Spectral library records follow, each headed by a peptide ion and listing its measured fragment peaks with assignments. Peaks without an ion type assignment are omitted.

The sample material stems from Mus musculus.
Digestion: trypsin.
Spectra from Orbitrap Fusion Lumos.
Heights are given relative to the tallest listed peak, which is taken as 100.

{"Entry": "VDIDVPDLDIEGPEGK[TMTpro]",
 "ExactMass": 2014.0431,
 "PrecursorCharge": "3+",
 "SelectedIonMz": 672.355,
 "mz": [508.34, 441.20, 734.44, 451.32, 213.09, 637.38, 791.46, 443.21, 215.10, 344.14, 201.12, 326.17, 229.12, 187.11, 305.21, 619.37, 920.50, 155.08, 227.10, 199.11, 554.28, 185.09, 902.49, 328.19],
 "height": [100, 88, 57, 50, 44, 41, 39, 33, 31, 31, 26, 23, 23, 20, 20, 20, 16, 15, 13, 12, 10, 10, 10, 9],
 "ion": ["y2", "PDLD internal", "y4", "y1", "PD internal", "y3", "y5", "b4", "b2", "DID internal", "DI-CO internal", "PDL internal", "DI internal", "a2", "tag ion", "y3-H2O", "y6", "GP internal", "PE internal", "PE-CO internal", "PDLDI internal", "PD-CO internal", "y6-H2O", "b3"]}
Confidence: 0.99

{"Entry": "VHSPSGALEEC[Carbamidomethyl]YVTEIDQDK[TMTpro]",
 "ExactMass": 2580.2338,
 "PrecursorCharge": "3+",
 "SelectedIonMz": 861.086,
 "mz": [451.32, 136.08, 809.43, 305.21, 566.35, 694.40, 231.10, 237.13, 749.39, 110.07, 878.44, 324.17, 1167.50, 677.38, 1007.48, 201.12, 636.31, 225.10, 922.51, 203.10, 1152.60, 244.09, 555.28],
 "height": [100, 93, 68, 62, 45, 44, 41, 41, 39, 32, 31, 29, 27, 25, 23, 21, 21, 19, 18, 17, 17, 16, 16],
 "ion": ["y1", "immonium Y", "y4", "tag ion", "y2", "y3", "TE internal", "b2", "b8", "immonium H", "b9", "b3", "b11", "y3-NH3", "b10", "VT internal", "b7", "HS internal", "y5", "TE-CO internal", "y7", "DQ internal", "PSGALE internal"]}
Confidence: 0.99

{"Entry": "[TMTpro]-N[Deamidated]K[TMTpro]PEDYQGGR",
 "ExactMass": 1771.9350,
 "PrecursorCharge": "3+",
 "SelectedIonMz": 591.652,
 "mz": [580.28, 305.21, 175.12, 921.40, 420.24, 158.09, 695.31, 1193.66, 136.08],
 "height": [100, 80, 31, 26, 16, 15, 13, 13, 11],
 "ion": ["y5", "tag ion", "y1", "y8", "b1", "y1-NH3", "y6", "b5", "immonium Y"]}
Confidence: 0.99

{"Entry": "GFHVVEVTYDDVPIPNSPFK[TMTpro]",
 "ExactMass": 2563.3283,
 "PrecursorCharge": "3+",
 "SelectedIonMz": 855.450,
 "mz": [451.32, 695.44, 342.16, 441.22, 669.33, 212.10, 305.21, 598.39, 110.07, 120.08, 782.47, 136.08, 348.22, 768.40, 324.14, 993.57, 540.29, 299.13, 1262.57, 382.73, 413.23, 185.09, 167.08, 202.08, 869.45],
 "height": [100, 72, 55, 49, 46, 42, 37, 35, 28, 28, 27, 26, 24, 23, 21, 21, 21, 16, 12, 10, 10, 10, 9, 9, 9],
 "ion": ["y1", "y3", "b3", "b4", "b6", "PN internal", "tag ion", "y2", "immonium H", "immonium F", "y4", "immonium Y", "y3²⁺", "b7", "b3-H2O", "y6", "b5", "PNS internal", "b11", "y4-H2O²⁺", "a4", "SP internal", "SP-H2O internal", "NS internal", "b8"]}
Confidence: 0.99

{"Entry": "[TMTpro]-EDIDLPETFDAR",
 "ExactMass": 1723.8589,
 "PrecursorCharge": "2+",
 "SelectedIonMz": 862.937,
 "mz": [246.16, 948.48, 777.39, 175.12, 305.21, 549.28, 835.39, 890.48, 609.30, 1176.59, 227.10, 328.15, 158.09, 590.24, 120.08, 229.13, 344.16, 434.26],
 "height": [100, 71, 38, 36, 27, 20, 19, 16, 15, 14, 12, 11, 11, 10, 8, 8, 7, 7],
 "ion": ["y2", "y8", "b4", "y1", "tag ion", "b2", "y7", "b5", "y5", "y10", "PE internal", "PET internal", "y1-NH3", "PETFD internal", "immonium F", "y2-NH3", "y3-NH3", "b1"]}
Confidence: 0.99

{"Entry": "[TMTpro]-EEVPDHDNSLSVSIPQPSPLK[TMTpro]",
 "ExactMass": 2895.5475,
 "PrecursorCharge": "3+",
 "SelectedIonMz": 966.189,
 "mz": [845.54, 661.46, 662.37, 1309.59, 451.32, 1126.53, 1509.71, 1327.61, 563.30, 874.45, 1240.57, 1070.65, 1695.81, 226.12, 1422.68, 1299.61, 110.07, 748.49, 634.37, 305.21, 1011.51, 1212.58, 331.23, 983.51, 1527.72, 564.40, 465.17, 1412.69, 434.26, 1440.68, 1499.73, 253.09],
 "height": [100, 97, 84, 67, 62, 61, 61, 54, 51, 50, 48, 40, 28, 27, 25, 21, 20, 18, 18, 15, 14, 13, 12, 11, 11, 10, 10, 9, 9, 8, 8, 8],
 "ion": ["y5", "y3", "b3", "b9-H2O", "y1", "b7", "b11-H2O", "b9", "b2", "b5", "b8", "y7", "b13-H2O", "PQ internal", "b10-H2O", "a9", "immonium H", "y4", "a3", "tag ion", "b6", "a8", "y3²⁺", "a6", "b11", "y2", "PDHD internal", "a10", "b1", "b10", "a11", "DH internal"]}
Confidence: 0.99